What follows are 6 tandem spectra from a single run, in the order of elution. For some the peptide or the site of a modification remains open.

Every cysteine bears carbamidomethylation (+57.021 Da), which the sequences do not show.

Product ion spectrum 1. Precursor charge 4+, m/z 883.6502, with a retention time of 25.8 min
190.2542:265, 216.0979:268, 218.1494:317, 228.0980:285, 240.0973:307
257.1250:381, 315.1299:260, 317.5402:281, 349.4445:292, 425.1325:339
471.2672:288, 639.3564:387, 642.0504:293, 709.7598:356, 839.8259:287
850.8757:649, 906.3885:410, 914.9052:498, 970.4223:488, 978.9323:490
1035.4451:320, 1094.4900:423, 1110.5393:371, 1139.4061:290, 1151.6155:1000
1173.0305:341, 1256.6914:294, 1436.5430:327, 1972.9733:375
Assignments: 218.15 [y(2)]; 1110.54 [y(10)]; 850.88 [y(15)^2]; 914.91 [y(16)^2]; 978.93 [y(17)^2]; 906.39 [y(16)-NH3^2]; 970.42 [y(17)-NH3^2]; 216.10 [internal SAG]; 257.13 [internal AGQ]; 315.13 [internal GQE]
Peptide call: VKGESAGQEGSSASATQQQSQMDESFKENSAEAK
Match probability: 0.60
Runners-up: n/a

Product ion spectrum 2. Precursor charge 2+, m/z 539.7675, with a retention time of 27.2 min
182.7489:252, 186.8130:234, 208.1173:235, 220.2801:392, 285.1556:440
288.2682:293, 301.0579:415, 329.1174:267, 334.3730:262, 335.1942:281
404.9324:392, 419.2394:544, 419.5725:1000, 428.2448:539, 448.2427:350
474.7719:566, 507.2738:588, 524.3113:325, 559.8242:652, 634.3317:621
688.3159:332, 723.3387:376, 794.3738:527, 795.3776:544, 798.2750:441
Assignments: 723.34 [y(6)]; 794.37 [y(7)]; 285.16 [b(3)]; 795.38 [y(7)+i]
Peptide call: NAVAFGTQDR
Match probability: 0.60
Runners-up: n/a

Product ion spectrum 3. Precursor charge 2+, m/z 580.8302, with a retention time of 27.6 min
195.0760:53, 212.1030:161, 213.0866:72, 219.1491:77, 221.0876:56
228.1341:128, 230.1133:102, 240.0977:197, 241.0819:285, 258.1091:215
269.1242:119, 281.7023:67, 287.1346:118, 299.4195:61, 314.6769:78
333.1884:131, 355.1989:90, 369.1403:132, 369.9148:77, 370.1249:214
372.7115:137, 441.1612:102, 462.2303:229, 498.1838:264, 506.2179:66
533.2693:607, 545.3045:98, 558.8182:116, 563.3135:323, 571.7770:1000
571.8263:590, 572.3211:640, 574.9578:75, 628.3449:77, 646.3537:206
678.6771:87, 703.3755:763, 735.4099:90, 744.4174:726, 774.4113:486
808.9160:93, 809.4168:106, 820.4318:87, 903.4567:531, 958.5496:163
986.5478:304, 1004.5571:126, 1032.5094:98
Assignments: none made
Peptide call: unidentified

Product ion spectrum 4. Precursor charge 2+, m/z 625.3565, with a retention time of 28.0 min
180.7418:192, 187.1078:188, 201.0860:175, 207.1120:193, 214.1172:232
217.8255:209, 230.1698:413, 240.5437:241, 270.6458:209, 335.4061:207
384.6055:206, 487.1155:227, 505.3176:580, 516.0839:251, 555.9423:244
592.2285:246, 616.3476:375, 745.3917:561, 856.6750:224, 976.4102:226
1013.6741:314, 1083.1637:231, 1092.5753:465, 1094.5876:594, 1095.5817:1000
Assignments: none made
Peptide call: no peptide assigned

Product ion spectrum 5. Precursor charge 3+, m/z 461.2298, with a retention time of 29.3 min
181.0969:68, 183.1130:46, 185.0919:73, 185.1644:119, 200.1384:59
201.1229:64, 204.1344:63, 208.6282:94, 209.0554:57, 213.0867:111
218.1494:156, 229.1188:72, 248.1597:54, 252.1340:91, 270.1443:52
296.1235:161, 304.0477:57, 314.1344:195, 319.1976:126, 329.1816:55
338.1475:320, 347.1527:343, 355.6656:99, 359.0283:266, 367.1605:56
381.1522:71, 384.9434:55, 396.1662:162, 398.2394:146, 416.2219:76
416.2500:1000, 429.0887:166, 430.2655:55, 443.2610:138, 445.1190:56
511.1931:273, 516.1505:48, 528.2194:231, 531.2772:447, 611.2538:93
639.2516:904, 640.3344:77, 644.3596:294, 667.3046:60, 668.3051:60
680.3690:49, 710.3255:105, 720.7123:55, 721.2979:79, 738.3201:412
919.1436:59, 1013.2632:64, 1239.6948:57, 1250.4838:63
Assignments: none made
Peptide call: unassigned

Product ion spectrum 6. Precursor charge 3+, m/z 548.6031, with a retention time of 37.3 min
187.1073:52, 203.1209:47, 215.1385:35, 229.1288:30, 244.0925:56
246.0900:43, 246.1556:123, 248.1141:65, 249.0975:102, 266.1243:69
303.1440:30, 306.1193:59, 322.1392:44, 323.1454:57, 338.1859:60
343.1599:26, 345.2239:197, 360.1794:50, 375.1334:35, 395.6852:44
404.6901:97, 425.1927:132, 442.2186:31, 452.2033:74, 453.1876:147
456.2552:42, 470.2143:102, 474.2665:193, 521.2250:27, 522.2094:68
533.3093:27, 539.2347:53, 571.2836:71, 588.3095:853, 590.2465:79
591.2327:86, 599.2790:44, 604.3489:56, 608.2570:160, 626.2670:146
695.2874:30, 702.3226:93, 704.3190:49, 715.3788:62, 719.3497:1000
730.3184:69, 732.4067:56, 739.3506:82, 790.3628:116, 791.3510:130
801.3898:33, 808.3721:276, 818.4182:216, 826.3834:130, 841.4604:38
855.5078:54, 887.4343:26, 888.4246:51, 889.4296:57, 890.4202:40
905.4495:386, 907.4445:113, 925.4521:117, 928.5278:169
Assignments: none made
Peptide call: none found

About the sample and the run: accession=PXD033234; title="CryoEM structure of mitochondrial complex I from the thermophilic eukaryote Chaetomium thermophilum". Species: Thermochaetoides thermophila. Experimental condition: material: purified mitochondrial complex I. Protease: trypsin. Run on Orbitrap Fusion Lumos, fragmented with HCD.